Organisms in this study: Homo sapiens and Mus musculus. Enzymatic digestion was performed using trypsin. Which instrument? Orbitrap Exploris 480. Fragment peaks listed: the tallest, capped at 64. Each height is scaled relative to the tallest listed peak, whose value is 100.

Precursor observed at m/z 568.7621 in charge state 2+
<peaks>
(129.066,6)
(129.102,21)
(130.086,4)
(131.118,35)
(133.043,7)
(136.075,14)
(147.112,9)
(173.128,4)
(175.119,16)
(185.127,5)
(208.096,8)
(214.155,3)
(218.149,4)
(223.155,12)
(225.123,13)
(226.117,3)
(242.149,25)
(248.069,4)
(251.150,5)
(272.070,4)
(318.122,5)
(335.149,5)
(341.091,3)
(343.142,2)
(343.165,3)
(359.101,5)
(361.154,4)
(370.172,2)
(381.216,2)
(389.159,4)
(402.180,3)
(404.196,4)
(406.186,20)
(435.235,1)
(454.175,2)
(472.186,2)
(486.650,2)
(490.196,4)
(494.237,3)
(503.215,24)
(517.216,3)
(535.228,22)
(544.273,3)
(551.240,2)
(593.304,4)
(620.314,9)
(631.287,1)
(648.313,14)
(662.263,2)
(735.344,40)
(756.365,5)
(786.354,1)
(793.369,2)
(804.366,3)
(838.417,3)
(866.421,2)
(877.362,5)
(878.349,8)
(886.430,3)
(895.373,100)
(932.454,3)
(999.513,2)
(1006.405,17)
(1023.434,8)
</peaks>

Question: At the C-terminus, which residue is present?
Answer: R = arginine.

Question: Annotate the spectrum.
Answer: 175.119 y1, 335.149 y2, 406.186 y3, 535.228 y4, 648.313 y5, 735.344 y6, 895.373 y7, 1023.434 y8, 242.149 b2, 402.180 b3, 318.122 y2-NH3, 389.159 y3-NH3, 517.216 y4-H2O, 631.287 y5-NH3, 877.362 y7-H2O, 878.349 y7-NH3, 1006.405 y8-NH3, 503.215 y8-H2O²⁺, 225.123 b2-NH3, 472.186 b4-NH3, 214.155 a2, 248.069 internal C[Carbamidomethyl]S, 343.142 internal C[Carbamidomethyl]SL-H2O, 361.154 internal C[Carbamidomethyl]SL, 490.196 internal C[Carbamidomethyl]SLE, 133.043 C(cam) immonium

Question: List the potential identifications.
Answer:
1) IQC[Carbamidomethyl]SLEAC[Carbamidomethyl]R (confidence 99%)

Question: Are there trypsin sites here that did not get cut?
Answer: Missed cleavages: none.